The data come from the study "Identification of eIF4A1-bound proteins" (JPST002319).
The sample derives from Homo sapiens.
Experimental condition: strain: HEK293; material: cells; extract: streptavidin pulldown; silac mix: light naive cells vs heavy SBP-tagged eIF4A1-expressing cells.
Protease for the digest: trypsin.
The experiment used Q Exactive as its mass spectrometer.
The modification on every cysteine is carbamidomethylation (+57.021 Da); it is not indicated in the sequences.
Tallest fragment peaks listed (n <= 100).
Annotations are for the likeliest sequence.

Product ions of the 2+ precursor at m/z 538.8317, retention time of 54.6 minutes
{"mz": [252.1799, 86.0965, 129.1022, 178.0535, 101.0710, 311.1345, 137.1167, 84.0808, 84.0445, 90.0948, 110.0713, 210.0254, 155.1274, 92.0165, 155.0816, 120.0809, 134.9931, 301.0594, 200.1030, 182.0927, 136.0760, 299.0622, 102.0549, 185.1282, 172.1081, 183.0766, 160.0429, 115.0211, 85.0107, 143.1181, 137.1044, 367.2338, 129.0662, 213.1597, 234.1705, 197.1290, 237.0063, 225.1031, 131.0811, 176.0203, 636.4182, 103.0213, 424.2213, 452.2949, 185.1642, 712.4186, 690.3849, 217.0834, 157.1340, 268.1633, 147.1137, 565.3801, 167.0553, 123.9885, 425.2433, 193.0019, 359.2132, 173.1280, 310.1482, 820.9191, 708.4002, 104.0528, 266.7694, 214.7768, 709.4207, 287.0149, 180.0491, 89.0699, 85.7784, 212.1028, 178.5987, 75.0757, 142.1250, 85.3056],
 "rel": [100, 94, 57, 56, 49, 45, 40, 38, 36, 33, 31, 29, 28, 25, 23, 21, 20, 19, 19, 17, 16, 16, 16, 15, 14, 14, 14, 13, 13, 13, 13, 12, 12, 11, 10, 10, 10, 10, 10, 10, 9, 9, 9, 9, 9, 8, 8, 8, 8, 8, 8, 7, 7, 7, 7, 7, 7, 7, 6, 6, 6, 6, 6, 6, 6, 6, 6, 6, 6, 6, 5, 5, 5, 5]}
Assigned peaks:
- 155.1274: y1 +K(+8.01)
- 252.1799: y2 +P
- 452.2949: y4 +TV
- 565.3801: y5 +I
- 636.4182: y6 +A
- 200.1030: b2 +QA
- 137.1167: y1-H2O
- 234.1705: y2-H2O
- 182.0927: b2-H2O
- 183.0766: b2-NH3
- 310.1482: b3-H2O
- 311.1345: b3-NH3
- 424.2213: b4-NH3
- 708.4002: b7-H2O
- 101.0710: a1
- 172.1081: a2
- 84.0445: imm(Q-NH3)
- 86.0965: imm(L/I)
Candidate: QAQIAITVPK(+8.01) (99%)
PTMs: a heavy SILAC label on K10
Elemental formula: C42[13C]6H85N11[15N]2O14
Calculated mass: 1075.6481 Da
Error: +0.7 ppm
Share of listed intensity explained: 41%
Cleavages seen: 6 of 9
Protein match: Isoform 4 of Eukaryotic translation initiation factor 4 gamma 3 (EIF4G3, O43432-4)
Species: Homo sapiens
Neutral mass: 1075.649 Da